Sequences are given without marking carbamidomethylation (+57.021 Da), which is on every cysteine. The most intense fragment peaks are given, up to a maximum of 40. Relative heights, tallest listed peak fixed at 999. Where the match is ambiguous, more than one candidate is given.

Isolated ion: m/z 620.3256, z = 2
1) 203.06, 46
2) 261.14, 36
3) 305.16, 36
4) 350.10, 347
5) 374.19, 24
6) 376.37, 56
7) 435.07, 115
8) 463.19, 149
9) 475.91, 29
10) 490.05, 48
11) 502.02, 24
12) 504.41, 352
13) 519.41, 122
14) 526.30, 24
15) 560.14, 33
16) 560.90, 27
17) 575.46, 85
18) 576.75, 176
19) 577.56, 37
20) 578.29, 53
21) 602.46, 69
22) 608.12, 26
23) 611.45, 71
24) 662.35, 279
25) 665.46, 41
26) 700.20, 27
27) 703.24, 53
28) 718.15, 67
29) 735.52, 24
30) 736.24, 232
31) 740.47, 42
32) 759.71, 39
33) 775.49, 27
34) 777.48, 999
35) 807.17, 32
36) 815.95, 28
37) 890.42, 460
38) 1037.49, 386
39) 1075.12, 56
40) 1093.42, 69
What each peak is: y4 at 504.41, y5 at 575.46, y6 at 662.35, y7 at 777.48, y8 at 890.42, y9 at 1037.49, y9++ at 519.41, b2 at 203.06, b3 at 350.10, b4 at 463.19, b5 at 578.29, b6 at 665.46, b7 at 736.24, b10 at 1093.42, b5-H2O at 560.14, b7-H2O at 718.15, a4 at 435.07, precursor-H2O++ at 611.45
Peptide candidates:
#1 MAFIDSAPFIK - secure, 99%
Mods: none
Formula: C59H90N12O15S
Calculated mass: 1238.6369 Da
Intensity explained: 81%
Bond coverage: 7 of 10
Residues the ladder does not order: M1-A2, P8-I10

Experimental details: Taxonomy: Oryza sativa. Recorded for this sample: material: undifferentiated cultured cells; extract: tryptic digest. Protease: trypsin. Note that the instrument was LTQ Orbitrap. Low-resolution MS/MS; allow 0.5 m/z on fragment masses.